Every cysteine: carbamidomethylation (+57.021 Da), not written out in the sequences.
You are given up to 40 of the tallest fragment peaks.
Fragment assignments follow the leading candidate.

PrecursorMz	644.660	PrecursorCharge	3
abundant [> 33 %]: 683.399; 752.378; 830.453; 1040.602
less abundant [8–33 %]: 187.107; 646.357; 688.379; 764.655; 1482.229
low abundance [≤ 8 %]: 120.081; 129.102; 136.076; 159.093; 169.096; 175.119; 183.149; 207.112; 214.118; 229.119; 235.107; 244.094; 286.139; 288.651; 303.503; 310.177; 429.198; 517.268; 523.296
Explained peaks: 683.40 y5, 830.45 y6 +F, 1040.60 y8 +PL, 286.14 b3 +DVA, 129.10 y1-H2O, 187.11 a2, 207.11 internal AY-CO, 235.11 internal AY, 244.09 internal DQ, 120.08 imm(F), 136.08 imm(Y), 159.09 imm(W)
Possible peptides:
1) DVAYADQEPLFPWRPK - 90%
Modifications: none
Calculated monoisotopic mass: 1930.9577 Da
From protein: Uncharacterized protein (CHLRE_03g171100v5, A0A2K3DX26)
Protein's organism: Chlamydomonas reinhardtii
Order not fixed by the main ion series: D1-A3, Y4-E8, P9-L10, P12-K16

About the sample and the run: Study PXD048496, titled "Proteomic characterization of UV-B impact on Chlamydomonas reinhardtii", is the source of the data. Sample from Chlamydomonas reinhardtii. Sample details: material: cells, membrane-enriched pellet; treatment: control (UV-B blocked); time: 16 h; medium: High Salt Medium. The enzyme used for digestion was trypsin. Recorded on Q Exactive HF.